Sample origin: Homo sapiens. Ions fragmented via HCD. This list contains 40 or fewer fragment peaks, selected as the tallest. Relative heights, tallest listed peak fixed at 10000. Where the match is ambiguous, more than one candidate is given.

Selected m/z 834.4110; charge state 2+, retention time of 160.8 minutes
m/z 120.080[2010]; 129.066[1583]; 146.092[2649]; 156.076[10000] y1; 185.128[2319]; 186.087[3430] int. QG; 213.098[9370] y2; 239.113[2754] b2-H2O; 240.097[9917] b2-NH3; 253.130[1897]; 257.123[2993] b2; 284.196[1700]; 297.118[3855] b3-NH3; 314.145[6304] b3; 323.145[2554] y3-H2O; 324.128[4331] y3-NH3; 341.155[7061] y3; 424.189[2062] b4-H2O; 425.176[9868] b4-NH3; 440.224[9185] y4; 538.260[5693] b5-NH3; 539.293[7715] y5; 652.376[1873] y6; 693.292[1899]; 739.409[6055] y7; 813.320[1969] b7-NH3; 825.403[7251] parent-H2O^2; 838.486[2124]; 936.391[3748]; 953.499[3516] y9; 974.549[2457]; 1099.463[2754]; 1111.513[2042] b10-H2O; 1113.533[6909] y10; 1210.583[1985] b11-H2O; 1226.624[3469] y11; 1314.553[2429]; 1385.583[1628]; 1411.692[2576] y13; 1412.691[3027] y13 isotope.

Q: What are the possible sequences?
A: QQGQLC[Carbamidomethyl]DVSIVVQGH (prob. 99%)

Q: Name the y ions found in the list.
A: y1, y2, y3, y4, y5, y6, y7, y9, y10, y11 and y13.

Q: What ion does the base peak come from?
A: The peak at m/z 156.076 comes from y1, that is, the last residue (H), charge 1+.

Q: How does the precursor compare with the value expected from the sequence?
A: The m/z calculates to 834.4121, so the error is -1.4 ppm.

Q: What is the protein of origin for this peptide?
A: Zinc finger and BTB domain-containing protein 43 (ZBTB43, O43298), residues 28 to 42.